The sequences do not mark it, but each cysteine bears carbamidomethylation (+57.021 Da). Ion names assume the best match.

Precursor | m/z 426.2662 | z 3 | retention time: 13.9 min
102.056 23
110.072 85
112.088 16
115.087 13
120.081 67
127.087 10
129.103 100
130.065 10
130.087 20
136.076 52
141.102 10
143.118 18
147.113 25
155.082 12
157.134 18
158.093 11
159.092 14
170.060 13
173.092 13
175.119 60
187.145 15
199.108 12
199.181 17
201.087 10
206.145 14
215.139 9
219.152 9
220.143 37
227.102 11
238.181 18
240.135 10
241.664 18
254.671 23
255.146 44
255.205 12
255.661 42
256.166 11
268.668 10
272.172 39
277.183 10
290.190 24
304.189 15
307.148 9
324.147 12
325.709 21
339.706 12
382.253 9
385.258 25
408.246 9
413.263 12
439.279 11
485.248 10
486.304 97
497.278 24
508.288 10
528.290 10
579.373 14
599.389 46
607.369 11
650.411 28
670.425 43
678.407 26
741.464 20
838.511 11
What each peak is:
y1: 175.119
y2: 272.172
y3: 385.258
y4: 486.304
y5: 599.389
y6: 670.425
y7: 741.464
y8: 838.511
b4: 439.279
b4++: 220.143
b5++: 268.668
b6: 607.369
b6++: 304.189
b7: 678.407
b7++: 339.706
y1-NH3: 158.093
y2-NH3: 255.146
a6: 579.373
a7: 650.411
internal PAA: 240.135
internal AAL: 256.166
Imm-R-NH3: 112.088
Peptide candidates:
1. RKGPPAALTLPR	near certain
PTMs: none
Formula: C57H101N19O14
Theoretical neutral mass: 1275.7775 Da
Precursor error: -0.6 ppm
From protein: Interleukin-27 subunit beta (EBI3, Q14213)
Protein positions: 21-32
Neutral mass: 1275.777 Da
Order not shown by the fragments: R1-P4

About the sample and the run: The sample was prepared from Homo sapiens. Tandem mass spectra were obtained by HCD.